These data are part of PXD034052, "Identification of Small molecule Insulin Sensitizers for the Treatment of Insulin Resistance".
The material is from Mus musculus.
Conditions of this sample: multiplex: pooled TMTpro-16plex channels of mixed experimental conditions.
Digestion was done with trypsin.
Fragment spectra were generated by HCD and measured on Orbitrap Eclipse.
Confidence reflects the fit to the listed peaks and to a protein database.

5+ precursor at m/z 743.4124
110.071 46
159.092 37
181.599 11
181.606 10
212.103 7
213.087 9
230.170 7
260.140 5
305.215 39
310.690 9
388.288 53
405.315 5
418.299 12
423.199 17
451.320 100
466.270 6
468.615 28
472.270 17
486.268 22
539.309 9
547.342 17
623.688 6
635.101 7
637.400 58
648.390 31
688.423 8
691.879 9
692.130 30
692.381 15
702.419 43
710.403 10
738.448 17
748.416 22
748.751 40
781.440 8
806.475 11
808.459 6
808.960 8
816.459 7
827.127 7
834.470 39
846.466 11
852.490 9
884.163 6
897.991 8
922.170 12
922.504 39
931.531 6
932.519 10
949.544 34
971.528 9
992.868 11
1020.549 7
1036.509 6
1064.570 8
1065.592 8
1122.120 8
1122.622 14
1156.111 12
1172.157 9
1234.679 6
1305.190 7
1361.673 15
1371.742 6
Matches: {"(tmtpro)-IETWHK(tmtpro)PDLGTLENVHGLDPNTWK(tmtpro)": "99%"}
Monoisotopic mass: 3712.0195 Da; Precursor error: +1.7 ppm; Intensity explained: 74%; Species: Mus musculus; Order taken from the database: P7-D8, L9-E13, G17-L18
Annotated peaks:
110.071 46 Imm-H
159.092 37 Imm-W
181.599 11 unassigned
181.606 10 unassigned
212.103 7 internal PN
213.087 9 internal PD
230.170 7 unassigned
260.140 5 unassigned
305.215 39 tag ion
310.690 9 y2-NH3++
388.288 53 unassigned
405.315 5 unassigned
418.299 12 b1
423.199 17 internal HGLD
451.320 100 y1
466.270 6 y5-H2O++
468.615 28 b6+++
472.270 17 unassigned
486.268 22 b5++
539.309 9 b8+++
547.342 17 b2
623.688 6 unassigned
635.101 7 unassigned
637.400 58 y2
648.390 31 b3
688.423 8 unassigned
691.879 9 unassigned
692.130 30 unassigned
692.381 15 unassigned
702.419 43 b6++
710.403 10 b13+++
738.448 17 y3
748.416 22 b14+++
748.751 40 b14+++ isotope
781.440 8 b15+++
806.475 11 a4
808.459 6 b8++
808.960 8 b8++ isotope
816.459 7 b4-H2O
827.127 7 b16+++
834.470 39 b4
846.466 11 unassigned
852.490 9 y4
884.163 6 unassigned
897.991 8 unassigned
922.170 12 b19+++
922.504 39 b19+++ isotope
931.531 6 y5-H2O
932.519 10 y5-NH3
949.544 34 y5
971.528 9 b5
992.868 11 unassigned
1020.549 7 unassigned
1036.509 6 unassigned
1064.570 8 y6
1065.592 8 unassigned
1122.120 8 b14++
1122.622 14 b14++ isotope
1156.111 12 unassigned
1172.157 9 unassigned
1234.679 6 y8
1305.190 7 unassigned
1361.673 15 unassigned
1371.742 6 y9